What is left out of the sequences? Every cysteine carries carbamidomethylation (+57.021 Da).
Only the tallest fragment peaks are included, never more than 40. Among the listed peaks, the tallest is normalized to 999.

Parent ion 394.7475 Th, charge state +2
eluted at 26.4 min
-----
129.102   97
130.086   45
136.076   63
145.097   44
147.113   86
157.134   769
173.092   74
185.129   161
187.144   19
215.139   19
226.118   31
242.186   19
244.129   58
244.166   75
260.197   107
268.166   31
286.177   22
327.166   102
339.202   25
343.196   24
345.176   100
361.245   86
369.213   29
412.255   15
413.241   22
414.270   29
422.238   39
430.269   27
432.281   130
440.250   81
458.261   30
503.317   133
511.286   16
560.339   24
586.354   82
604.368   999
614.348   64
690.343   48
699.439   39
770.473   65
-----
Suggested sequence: AITAATLK - 0.99
PTMs: none
Chemical formula: C35H65N9O11
Calculated mass: 787.4804 Da
Precursor error: +0.1 ppm
Observed mass: 787.480 Da
Order not fixed by the main ion series: A1-I2
Assignments: {"y1-H2O": 129.102, "y1-NH3": 130.086, "internal-TA-CO": 145.097, "y1": 147.113, "a2": 157.134, "internal-TA": 173.092, "b2": 185.129, "internal-IT-CO": 187.144, "internal-IT": 215.139, "internal-TAA-H2O": 226.118, "y2-H2O": 242.186, "internal-TAA": 244.129, "y2": 260.197, "b3-H2O": 268.166, "b3": 286.177, "b4-H2O": 339.202, "internal-TAAT": 345.176, "y3": 361.245, "y4-H2O": 414.270, "y4": 432.281, "y5": 503.317, "b6-H2O": 511.286, "y6-H2O": 586.354, "y6": 604.368, "y7-H2O": 699.439}

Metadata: Digested with trypsin. Spectra were acquired on Q Exactive.